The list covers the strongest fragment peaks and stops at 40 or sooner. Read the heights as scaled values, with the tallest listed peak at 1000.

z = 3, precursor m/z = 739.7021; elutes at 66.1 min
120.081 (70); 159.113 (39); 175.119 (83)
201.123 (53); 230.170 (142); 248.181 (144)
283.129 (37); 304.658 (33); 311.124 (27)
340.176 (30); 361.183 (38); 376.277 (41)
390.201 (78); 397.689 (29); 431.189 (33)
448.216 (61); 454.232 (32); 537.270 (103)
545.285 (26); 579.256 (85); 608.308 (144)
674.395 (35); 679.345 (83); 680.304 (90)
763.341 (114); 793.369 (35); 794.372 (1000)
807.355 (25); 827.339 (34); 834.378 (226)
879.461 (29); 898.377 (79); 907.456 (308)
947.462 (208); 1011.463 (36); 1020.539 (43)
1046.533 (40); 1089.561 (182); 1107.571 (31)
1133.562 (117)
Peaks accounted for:
y(1)	175.119
y(3)	361.183
y(4)	448.216
y(5)	579.256
y(6)	680.304
y(7)	827.339
y(8)	898.377
y(9)	1011.463
b(1)	390.201
b(2)	537.270
b(3)	608.308
b(4)	679.345
b(5)	794.372
b(6)	907.456
b(7)	1020.539
b(8)	1107.571
y(4)-NH3	431.189
y(7)-CH4SO	763.341
y(8)-CH4SO	834.378
y(9)-CH4SO	947.462
y(10)-CH4SO	1046.533
y(11)-CH4SO	1133.562
b(8)-H2O	1089.561
a(6)	879.461
internal-IS	201.123
imm F	120.081
whole tag	230.170
Top hit: [+229.1629]-C[+57.0215]FAADIISVLAM[+15.9949]TMSGER (99%)
Formula: C91[13C]4H158N23[15N]O30S3; Bonds covered: 16 of 17; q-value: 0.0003; Protein match: 26S proteasome non-ATPase regulatory subunit 2 (Psmd2, Q4FZT9); Location: 120-137; Measured neutral mass: 2216.084 Da

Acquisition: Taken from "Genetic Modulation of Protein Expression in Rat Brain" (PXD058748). The sample material stems from Rattus norvegicus. The peptides result from digestion with trypsin. Acquisition details: instrument Orbitrap Fusion, fragmentation HCD.